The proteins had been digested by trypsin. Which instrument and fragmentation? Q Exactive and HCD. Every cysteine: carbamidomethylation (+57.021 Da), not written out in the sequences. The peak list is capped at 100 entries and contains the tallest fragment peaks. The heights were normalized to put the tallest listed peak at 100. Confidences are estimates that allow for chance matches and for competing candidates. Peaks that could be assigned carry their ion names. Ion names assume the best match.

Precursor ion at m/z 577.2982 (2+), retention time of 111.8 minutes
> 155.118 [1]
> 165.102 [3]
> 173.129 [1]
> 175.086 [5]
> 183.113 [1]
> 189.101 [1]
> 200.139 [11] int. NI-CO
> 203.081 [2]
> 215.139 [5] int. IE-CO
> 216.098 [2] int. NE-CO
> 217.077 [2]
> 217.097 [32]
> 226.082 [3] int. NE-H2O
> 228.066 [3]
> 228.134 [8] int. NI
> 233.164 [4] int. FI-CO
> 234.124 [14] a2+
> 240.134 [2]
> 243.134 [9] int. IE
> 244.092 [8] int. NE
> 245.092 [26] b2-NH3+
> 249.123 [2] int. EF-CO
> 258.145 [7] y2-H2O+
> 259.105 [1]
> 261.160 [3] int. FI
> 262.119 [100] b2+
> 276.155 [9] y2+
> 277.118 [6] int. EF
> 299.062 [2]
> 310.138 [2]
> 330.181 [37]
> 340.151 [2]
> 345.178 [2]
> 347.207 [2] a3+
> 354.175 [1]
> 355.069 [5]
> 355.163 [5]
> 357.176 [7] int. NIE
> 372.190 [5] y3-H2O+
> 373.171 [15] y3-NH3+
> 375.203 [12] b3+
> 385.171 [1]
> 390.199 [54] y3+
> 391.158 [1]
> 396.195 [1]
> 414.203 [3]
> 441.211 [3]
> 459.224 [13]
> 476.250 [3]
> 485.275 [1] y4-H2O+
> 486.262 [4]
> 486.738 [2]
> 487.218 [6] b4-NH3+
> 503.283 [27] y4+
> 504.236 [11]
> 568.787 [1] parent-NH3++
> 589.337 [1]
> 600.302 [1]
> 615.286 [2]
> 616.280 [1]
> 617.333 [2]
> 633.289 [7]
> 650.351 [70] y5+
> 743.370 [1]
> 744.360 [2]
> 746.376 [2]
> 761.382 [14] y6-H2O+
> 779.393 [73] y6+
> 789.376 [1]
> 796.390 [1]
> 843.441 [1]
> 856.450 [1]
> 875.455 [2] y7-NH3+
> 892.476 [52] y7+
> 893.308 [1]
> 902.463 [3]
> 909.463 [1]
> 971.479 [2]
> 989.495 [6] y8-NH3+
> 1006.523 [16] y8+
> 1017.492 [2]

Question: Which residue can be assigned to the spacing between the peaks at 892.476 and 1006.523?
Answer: The distance between the peaks is 114.047, which fits the residue mass of asparagine (N), 114.043.

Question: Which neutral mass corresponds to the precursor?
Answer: 1152.582 Da. Working: subtract the proton mass 1.00728 from the m/z, then multiply by 2.

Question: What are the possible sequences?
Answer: FNIEFINEK 0.99